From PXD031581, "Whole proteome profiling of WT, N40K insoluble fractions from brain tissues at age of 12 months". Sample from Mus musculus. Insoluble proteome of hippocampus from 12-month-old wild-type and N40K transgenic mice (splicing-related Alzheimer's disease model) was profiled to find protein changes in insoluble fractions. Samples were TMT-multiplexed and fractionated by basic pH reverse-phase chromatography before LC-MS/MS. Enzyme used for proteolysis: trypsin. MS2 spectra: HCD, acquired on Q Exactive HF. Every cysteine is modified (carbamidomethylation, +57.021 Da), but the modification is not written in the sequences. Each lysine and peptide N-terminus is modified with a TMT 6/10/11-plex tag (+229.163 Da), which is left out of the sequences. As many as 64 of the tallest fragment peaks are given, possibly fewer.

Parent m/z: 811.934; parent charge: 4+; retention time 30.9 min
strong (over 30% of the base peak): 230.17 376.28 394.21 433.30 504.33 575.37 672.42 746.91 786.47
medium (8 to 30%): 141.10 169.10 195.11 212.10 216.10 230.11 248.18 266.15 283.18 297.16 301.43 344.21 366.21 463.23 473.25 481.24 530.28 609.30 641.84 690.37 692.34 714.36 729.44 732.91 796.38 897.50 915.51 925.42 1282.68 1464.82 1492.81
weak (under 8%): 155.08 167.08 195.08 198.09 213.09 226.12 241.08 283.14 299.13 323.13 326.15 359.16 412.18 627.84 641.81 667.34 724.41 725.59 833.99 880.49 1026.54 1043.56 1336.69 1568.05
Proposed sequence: NEGHEEKPLPPAQSQTQEGGPAAGK
Assignment confidence: confident
Backbone bonds with an ion: 18 of 24
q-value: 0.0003
Protein's organism: Mus musculus
Ions assigned:
m/z 141.10: internal-PA-CO
m/z 155.08: internal-GP
m/z 169.10: internal-PA
m/z 195.11: internal-PP
m/z 198.09: internal-QS-H2O
m/z 212.10: internal-GGP
m/z 216.10: internal-QS
m/z 226.12: internal-GPA
m/z 230.11: internal-QT
m/z 230.17: tag ion
m/z 266.15: internal-PPA
m/z 283.14: internal-GGPA
m/z 297.16: internal-PAQ
m/z 344.21: b1+
m/z 359.16: internal-TQE
m/z 376.28: y1+
m/z 394.21: internal-PPAQ
m/z 433.30: y2+
m/z 473.25: b2+
m/z 481.24: internal-PPAQS
m/z 504.33: y3+
m/z 530.28: b3+
m/z 575.37: y4+
m/z 609.30: internal-PPAQSQ
m/z 641.84: b7++
m/z 667.34: b4+
m/z 672.42: y5+
m/z 690.37: b8++
m/z 729.44: y6+
m/z 746.91: b9++
m/z 786.47: y7+
m/z 796.38: b5+
m/z 897.50: y8-H2O+
m/z 915.51: y8+
m/z 925.42: b6+
m/z 1026.54: y9-NH3+
m/z 1043.56: y9+
m/z 1282.68: b7+
m/z 1464.82: a9+
m/z 1492.81: b9+